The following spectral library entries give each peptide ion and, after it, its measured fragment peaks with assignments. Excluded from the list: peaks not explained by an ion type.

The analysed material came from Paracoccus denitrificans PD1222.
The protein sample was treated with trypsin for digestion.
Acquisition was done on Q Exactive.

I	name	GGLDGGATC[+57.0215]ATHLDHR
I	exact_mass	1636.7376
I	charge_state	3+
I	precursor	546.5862
m/z         intensidad  asignación
-----------------------------------
115.051     48          b2
175.119     236         y1
200.139     109         a3
201.124     51          int LD-28
228.134     186         b3
229.118     84          int LD
230.078     138         int DGG
287.136     91          int GGAT
301.115     46          int DGGA
312.178     999         y2
343.162     69          b4
427.205     84          y3
505.237     62          y8^2
540.290     81          y4
555.759     110         y9^2
619.786     59          y11^2
648.299     191         y12^2
677.349     137         y5
696.808     76          y13-18^2
705.812     202         y13^2
778.397     120         y6
849.431     124         y7
1009.467    88          y8
1110.513    44          y9
$$$$
Match confidence: 99%

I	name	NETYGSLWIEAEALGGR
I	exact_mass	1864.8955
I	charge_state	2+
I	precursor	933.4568
m/z         intensidad  asignación
-----------------------------------
136.076     301         Y immonium
175.120     246         y1
226.083     246         b2-18
244.093     701         b2
289.163     320         y3
327.131     543         b3-18
345.141     350         b3
402.246     180         y4
473.281     172         y5
673.364     299         y7
802.409     581         y8
915.493     603         y9
1101.573    999         y10
1214.654    284         y11
1301.694    234         y12
1358.714    661         y13
1521.774    393         y14
1622.831    168         y15
$$$$
Match confidence: 99%

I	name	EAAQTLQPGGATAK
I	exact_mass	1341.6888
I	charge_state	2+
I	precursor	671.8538
m/z         intensidad  asignación
-----------------------------------
101.072     118         Q immonium
129.103     210         y1-18
130.086     71          y1-17
147.113     68          y1
173.092     93          a2
200.103     105         int AQ
201.087     224         b2
254.112     96          b3-18
271.140     101         int AAQ
283.140     59          int QPG
319.196     82          y3
601.331     999         y7
712.364     209         y8-17
729.391     118         y8
842.473     197         y9
943.517     118         y10
$$$$
Match confidence: 99%

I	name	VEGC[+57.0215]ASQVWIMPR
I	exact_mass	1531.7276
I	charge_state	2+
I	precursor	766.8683
m/z         intensidad  asignación
-----------------------------------
133.043     66          C(cam) immonium
159.092     101         W immonium
175.119     414         y1
201.124     768         a2
218.060     224         int GC[+57.0215]
229.118     531         b2
255.145     91          y2-17
272.172     816         y2
286.141     244         b3
403.212     821         y3
516.295     411         y4
702.374     999         y5
732.295     87          b7
801.445     453         y6
912.481     80          y7-17
929.510     381         y7
1016.535    879         y8
1087.576    552         y9
1247.597    84          y10
1304.621    555         y11
$$$$
Match confidence: 99%

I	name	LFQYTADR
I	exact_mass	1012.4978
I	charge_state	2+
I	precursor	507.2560
m/z         intensidad  asignación
-----------------------------------
74.061      46          T immonium
84.045      158         Q-17 immonium
86.097      999         L/I immonium
101.072     377         Q immonium
112.088     37          R-17 immonium
120.081     825         F immonium
136.076     48          Y immonium
175.119     354         y1
233.165     642         a2
261.160     164         b2
276.135     94          int FQ
290.146     58          y2
361.184     88          y3
368.175     192         y6-18^2
389.219     46          b3
462.231     190         y4
625.295     450         y5
735.346     62          y6-18
736.326     170         y6-17
753.353     443         y6
900.421     94          y7
$$$$
Match confidence: 99%